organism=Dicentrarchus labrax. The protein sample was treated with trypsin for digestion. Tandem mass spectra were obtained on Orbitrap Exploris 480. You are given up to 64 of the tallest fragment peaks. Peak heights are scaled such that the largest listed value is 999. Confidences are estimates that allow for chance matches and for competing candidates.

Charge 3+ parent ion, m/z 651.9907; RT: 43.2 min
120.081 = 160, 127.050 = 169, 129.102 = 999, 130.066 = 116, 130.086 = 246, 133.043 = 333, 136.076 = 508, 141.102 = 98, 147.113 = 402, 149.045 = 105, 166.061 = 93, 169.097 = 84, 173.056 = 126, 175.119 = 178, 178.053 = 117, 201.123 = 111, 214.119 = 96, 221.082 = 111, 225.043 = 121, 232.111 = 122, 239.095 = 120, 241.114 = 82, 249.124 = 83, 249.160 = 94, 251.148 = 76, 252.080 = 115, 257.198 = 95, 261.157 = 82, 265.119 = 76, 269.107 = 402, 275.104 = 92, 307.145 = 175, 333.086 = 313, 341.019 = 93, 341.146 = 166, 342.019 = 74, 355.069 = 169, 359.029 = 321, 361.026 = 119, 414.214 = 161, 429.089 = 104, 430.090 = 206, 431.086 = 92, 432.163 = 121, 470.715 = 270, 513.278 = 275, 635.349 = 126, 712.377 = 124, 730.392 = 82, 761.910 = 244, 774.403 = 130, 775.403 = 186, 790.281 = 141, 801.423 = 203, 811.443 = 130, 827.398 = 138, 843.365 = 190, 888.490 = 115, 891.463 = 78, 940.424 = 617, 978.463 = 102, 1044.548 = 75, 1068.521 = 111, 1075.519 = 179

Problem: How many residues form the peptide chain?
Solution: 16 amino acid residues.

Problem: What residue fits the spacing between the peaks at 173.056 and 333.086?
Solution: The separation is 160.030, consistent with cysteine (C) with carbamidomethylation at residue mass 160.031.

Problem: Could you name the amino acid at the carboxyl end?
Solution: K, that is, lysine.

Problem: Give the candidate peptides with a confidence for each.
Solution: GDC(cam)VVNLKKPPFYEC(cam)K
ID confidence: very high
Close rivals: n/a

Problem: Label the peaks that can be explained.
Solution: 120.081 is imm. F, 129.102 is y1-H2O+, 130.086 is y1-NH3+, 133.043 is imm. C(cam), 136.076 is imm. Y, 147.113 is y1+, 173.056 is b2+, 307.145 is y2+, 333.086 is b3+, 470.715 is y7++, 712.377 is y11++, 761.910 is y12++, 811.443 is y13++, 843.365 is y6+, 891.463 is y14++, 940.424 is y7+, 1068.521 is y8+